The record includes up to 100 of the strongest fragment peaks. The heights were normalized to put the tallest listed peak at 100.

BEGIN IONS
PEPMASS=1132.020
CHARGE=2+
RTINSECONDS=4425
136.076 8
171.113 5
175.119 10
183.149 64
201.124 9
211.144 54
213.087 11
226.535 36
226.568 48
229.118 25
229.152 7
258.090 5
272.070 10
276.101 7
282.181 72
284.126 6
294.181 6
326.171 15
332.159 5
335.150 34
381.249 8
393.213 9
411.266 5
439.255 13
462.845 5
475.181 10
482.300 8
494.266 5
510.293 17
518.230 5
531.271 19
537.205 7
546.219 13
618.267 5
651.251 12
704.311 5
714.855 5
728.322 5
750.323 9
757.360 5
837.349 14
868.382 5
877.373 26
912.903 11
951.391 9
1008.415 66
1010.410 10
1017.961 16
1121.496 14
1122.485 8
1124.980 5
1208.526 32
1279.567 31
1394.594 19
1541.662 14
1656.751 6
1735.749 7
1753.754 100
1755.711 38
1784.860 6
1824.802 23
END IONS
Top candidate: VEPIAPDFDASIGNSVNSDC[Carbamidomethyl]R (0.99)
Modified residues: carbamidomethylation on C20 | Elemental formula: C94H147N27O36S | Monoisotopic mass: 2262.0223 Da | Backbone bonds with an ion: 17 of 20 | Organism: Fervidobacterium changbaicum
Peak identities: y(16) (1753.754), internal PIA (282.181), y(9) (1008.415), internal PI-CO (183.149), internal PI (211.144), y(2) (335.150), y(11) (1208.526), y(12) (1279.567), y(16)^2 (877.373), b(2) (229.118), y(17) (1824.802), y(13) (1394.594), b(5) (510.293), y(19)^2 (1017.961), b(3) (326.171), y(10) (1121.496), y(7) (837.349), y(14) (1541.662), b(4) (439.255), internal PDFDA (546.219), y(5) (651.251), internal PD (213.087), y(17)^2 (912.903), y(1) (175.119), internal PDFD (475.181), y(6) (750.323), y(8) (951.391), a(2) (201.124), a(5) (482.300), y(16)-H2O (1735.749), y(4) (537.205), internal APD (284.126), internal IG (171.113)

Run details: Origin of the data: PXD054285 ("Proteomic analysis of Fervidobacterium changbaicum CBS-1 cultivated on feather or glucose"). Material from Fervidobacterium changbaicum was analysed. Sample conditions: strain: CBS-1; genome: CP026721. Protease: trypsin. The mass spectrometer was Orbitrap Exploris 480.